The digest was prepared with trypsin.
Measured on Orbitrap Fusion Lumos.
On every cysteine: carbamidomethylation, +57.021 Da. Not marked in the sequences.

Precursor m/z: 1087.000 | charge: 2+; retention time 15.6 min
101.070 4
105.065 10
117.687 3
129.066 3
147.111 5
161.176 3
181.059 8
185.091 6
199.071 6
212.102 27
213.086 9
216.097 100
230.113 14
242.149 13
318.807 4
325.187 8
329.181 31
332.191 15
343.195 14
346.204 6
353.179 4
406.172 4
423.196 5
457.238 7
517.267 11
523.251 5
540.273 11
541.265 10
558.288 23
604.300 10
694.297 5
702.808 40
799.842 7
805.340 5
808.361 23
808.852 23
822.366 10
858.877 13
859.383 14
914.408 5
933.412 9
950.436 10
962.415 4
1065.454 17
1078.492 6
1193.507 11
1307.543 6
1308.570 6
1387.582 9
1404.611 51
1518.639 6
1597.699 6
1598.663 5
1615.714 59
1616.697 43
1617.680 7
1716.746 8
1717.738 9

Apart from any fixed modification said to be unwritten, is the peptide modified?
Yes, the peptide bears dioxidation on W13.

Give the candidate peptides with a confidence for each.
SQIQTPNPNQDQW(diox)SGQNAK
Est. probability: 0.90

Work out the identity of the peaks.
101.070,imm(Q)
147.111,y1
199.071,b2-NH3
212.102,int(PN)
216.097,b2
230.113,int(QT)
242.149,int(QI)
325.187,int(IQT-H2O)
329.181,b3
332.191,y3
343.195,int(IQT)
423.196,int(PNPN)
457.238,b4
517.267,y5
540.273,b5-H2O
541.265,b5-NH3
558.288,b5
604.300,y6
694.297,y12-NH3^2
702.808,y12^2
799.842,y14-NH3^2
805.340,y7-NH3
808.361,y14^2
822.366,y7
858.877,y15^2
859.383,y15^2 iso1
914.408,y16-NH3^2
933.412,y8-NH3
950.436,y8
1065.454,y9
1078.492,p-NH3^2
1193.507,y10
1307.543,y11
1387.582,y12-NH3
1404.611,y12
1518.639,y13
1597.699,y14-H2O
1598.663,y14-NH3
1615.714,y14
1716.746,y15
1717.738,y15 iso1

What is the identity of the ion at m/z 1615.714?
The identity of the m/z 1615.714 peak is y14: the last 14 residues (PNPNQDQWSGQNAK), charge 1+.

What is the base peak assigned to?
At m/z 216.097: b2, corresponding to the first 2 residues (SQ), charge 1+.

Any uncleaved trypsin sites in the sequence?
Zero.

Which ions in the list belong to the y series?
y1, y3, y5, y6, y7, y8, y9, y10, y11, y12, y13, y14 and y15.